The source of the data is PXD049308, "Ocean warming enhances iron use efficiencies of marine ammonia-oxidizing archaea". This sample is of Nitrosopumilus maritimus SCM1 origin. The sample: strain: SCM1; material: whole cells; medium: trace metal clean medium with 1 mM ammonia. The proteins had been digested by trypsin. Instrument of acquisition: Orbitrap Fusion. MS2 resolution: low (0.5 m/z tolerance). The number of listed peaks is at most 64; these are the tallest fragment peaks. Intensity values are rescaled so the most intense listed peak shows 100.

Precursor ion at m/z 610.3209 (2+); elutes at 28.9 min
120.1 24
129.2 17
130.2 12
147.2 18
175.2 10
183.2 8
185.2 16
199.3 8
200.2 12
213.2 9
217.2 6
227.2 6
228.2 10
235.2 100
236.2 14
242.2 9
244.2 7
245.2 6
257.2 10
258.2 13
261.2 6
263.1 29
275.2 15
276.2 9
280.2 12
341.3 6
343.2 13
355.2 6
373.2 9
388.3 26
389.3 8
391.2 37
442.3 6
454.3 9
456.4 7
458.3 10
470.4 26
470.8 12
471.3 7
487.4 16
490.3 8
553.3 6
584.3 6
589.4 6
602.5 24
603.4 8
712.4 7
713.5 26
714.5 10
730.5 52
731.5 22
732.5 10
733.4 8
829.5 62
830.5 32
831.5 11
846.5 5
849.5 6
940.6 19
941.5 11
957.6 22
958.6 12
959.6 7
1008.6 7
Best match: DFQVQDVLQK
Confidence in the match: confident
Other possibilities: none close
Calculated monoisotopic mass: 1218.6245 Da
Precursor mass error: +2.3 ppm
Share of listed intensity explained: 70%
Bonds covered: 8 of 9
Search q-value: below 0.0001
Source protein: GTP-binding protein HSR1-related (Nmar_1534, A9A4X6)
Taxon: Nitrosopumilus maritimus
Explained peaks: 120.1 (imm(F)) | 129.2 (y1-H2O) | 147.2 (y1) | 235.2 (a2) | 257.2 (y2-H2O) | 258.2 (y2-NH3) | 263.1 (b2) | 275.2 (y2) | 373.2 (b3-H2O) | 388.3 (y3) | 389.3 (y3 iso1) | 391.2 (b3) | 470.4 (y4-NH3 or y8-H2O^2+) | 487.4 (y4) | 490.3 (b4) | 584.3 (y5-H2O) | 602.5 (y5) | 603.4 (y5 iso1) | 712.4 (y6-H2O) | 713.5 (y6-NH3) | 714.5 (y6-NH3 iso1) | 730.5 (y6) | 731.5 (y6 iso1) | 733.4 (b6) | 829.5 (y7) | 830.5 (y7 iso1) | 940.6 (y8-NH3) | 941.5 (y8-NH3 iso1) | 957.6 (y8) | 958.6 (y8 iso1)